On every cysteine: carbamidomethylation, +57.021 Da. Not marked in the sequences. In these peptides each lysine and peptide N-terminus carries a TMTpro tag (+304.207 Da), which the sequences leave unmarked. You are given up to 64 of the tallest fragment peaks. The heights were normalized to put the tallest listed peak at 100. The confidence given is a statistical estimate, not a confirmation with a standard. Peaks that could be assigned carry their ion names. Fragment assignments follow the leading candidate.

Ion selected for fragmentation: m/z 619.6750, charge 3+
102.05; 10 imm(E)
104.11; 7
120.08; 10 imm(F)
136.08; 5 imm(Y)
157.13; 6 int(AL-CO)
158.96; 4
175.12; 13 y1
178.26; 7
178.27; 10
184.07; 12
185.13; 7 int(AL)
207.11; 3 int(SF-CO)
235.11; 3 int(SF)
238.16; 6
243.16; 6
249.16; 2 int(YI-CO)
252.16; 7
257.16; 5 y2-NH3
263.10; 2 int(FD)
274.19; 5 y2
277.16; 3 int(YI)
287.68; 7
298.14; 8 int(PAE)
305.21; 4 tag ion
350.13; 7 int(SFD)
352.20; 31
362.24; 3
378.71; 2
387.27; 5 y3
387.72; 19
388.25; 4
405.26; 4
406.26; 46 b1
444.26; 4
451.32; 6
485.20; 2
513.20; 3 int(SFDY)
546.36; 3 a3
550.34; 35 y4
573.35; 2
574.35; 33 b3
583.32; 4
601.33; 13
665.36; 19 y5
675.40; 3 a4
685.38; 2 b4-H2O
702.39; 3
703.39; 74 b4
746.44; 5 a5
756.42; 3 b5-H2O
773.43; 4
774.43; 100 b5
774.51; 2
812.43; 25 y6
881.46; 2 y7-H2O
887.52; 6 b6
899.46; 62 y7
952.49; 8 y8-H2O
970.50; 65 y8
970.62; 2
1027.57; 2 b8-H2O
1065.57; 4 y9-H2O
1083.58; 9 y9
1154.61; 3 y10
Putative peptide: TPAEALASFDYIVR
Match probability: 99%
Theoretical neutral mass: 1856.0005 Da
Precursor error: +1.5 ppm
Intensity explained: 78%
Bonds covered: 12 of 13
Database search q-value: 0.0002
Measured neutral mass: 1856.003 Da
Residues the ladder does not order: P2-A3

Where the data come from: Species sampled: Mus musculus. Conditions of this sample: material: heart. Digestion: trypsin. Data were collected with HCD fragmentation on Orbitrap Fusion Lumos.